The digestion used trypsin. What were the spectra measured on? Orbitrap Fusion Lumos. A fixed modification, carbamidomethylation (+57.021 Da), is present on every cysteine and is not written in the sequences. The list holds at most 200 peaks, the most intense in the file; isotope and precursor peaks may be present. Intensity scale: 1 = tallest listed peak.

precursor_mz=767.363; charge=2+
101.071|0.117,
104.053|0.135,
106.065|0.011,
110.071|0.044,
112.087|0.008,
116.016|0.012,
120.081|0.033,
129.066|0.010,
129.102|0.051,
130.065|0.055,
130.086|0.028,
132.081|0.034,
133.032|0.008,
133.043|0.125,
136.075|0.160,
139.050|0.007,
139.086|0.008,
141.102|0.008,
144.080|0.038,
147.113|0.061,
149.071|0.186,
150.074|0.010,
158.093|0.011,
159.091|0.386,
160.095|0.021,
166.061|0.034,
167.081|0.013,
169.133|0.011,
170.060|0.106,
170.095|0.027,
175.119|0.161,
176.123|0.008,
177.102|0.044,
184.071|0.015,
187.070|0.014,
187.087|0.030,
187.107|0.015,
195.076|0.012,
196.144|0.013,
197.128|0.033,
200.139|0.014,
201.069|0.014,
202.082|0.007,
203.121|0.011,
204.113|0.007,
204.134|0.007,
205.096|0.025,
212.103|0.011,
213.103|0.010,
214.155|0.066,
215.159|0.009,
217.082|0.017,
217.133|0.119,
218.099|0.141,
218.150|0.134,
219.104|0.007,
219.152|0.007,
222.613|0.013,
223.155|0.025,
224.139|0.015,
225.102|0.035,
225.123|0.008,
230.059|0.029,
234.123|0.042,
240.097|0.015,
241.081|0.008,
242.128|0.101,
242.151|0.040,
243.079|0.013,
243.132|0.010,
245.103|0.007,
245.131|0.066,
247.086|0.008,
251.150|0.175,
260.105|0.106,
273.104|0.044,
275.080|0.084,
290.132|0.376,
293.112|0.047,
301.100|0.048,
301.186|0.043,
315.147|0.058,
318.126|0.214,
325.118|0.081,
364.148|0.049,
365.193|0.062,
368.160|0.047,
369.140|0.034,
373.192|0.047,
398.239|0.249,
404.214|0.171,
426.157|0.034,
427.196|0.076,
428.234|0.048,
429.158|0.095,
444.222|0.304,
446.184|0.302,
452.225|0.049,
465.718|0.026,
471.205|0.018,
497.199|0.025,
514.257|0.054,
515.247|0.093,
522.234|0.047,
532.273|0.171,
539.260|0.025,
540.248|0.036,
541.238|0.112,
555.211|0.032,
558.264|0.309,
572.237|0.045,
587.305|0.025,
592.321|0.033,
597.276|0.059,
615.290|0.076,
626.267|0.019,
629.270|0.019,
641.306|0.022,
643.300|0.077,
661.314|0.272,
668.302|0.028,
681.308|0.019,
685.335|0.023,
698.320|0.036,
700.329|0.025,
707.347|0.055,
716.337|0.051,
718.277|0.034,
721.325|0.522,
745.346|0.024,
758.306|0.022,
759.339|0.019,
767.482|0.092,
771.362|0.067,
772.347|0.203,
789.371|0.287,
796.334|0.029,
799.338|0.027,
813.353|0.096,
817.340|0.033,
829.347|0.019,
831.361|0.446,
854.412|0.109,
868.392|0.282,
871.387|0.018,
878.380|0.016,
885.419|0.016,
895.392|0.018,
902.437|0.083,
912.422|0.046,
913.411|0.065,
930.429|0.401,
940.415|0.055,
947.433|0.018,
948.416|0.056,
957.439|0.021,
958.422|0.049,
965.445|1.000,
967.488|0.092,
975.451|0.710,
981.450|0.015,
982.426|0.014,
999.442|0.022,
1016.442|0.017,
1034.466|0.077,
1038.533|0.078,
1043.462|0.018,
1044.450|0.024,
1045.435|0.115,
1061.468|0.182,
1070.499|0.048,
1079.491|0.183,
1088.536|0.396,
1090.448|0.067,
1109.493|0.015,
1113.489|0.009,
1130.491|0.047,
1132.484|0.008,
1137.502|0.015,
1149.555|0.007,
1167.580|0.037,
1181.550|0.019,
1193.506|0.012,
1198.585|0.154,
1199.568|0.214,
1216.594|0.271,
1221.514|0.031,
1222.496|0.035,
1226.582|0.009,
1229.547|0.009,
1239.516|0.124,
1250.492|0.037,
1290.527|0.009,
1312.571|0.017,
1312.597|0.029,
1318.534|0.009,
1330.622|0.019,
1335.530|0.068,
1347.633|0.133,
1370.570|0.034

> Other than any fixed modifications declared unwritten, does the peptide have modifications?
Negative.

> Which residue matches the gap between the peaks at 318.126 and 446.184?
Subtraction gives 128.058, which matches the residue mass of glutamine (Q) (128.059).

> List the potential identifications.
{"WMQLWQEQGEAK": "99%"}

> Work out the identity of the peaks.
immonium Q 101.07; immonium M 104.05; y1-18 129.10; y1-17 130.09; y1 147.11; immonium W 159.09; immonium W isotope 160.10; y2-18 200.14; y2 218.15; y2 isotope 219.15; a2 290.13; b2 318.13; internal-MQL 373.19; y4 404.21; b3-17 429.16; b3 446.18; y5-18 514.26; y5-17 515.25; y5 532.27; y6-18 643.30; y6 661.31; b5 745.35; y7-18 771.36; y7-17 772.35; y7 789.37; y8-18 957.44; y8-17 958.42; y8 975.45; y9 1088.54; b8-17 1113.49; y10-18 1198.59; y10-17 1199.57; y10 1216.59; y11 1347.63; b11-17 1370.57